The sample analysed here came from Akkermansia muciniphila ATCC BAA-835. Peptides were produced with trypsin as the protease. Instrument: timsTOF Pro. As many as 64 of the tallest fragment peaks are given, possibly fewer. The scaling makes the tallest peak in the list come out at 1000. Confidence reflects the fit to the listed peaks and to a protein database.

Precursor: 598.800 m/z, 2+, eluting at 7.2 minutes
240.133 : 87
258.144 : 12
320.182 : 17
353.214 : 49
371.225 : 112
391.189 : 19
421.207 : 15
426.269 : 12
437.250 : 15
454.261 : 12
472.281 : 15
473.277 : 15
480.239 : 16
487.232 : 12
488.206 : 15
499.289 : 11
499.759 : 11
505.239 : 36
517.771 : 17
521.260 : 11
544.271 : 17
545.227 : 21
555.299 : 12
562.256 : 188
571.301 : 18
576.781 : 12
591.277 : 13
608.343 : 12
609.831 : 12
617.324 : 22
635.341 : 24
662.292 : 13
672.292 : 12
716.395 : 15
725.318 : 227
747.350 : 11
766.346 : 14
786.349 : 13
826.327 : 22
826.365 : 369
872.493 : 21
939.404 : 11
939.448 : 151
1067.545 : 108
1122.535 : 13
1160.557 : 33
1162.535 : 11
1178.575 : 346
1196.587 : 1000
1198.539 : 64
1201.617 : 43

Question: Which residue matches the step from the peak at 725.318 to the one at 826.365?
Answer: A gap of 101.047 fits threonine (T), residue mass 101.048.

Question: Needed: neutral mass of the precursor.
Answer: The neutral mass is 1195.585 Da, from (m/z − 1.00728) × 2.

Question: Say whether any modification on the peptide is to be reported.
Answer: No, none to report.

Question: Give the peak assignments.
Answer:
391.189: y3 +SER
505.239: y4 +N
562.256: y5 +G
725.318: y6 +Y
826.365: y7 +T
939.448: y8 +I
1067.545: y9 +K
258.144: b2 +EK
371.225: b3 +I
635.341: b5 +TY
488.206: y4-NH3
545.227: y5-NH3
240.133: b2-H2O
353.214: b3-H2O
454.261: b4-H2O
617.324: b5-H2O
1196.587: p

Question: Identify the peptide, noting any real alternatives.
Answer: EKITYGNSER
Posterior probability: 99%

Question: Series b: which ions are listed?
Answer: b2, b3 and b5.

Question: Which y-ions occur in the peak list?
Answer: y3, y4, y5, y6, y7, y8 and y9.

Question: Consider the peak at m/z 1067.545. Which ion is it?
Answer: Peak m/z 1067.545 -> y9: the last 9 residues (KITYGNSER), charge 1+.

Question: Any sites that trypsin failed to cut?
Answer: 1; cleavage was missed after K2.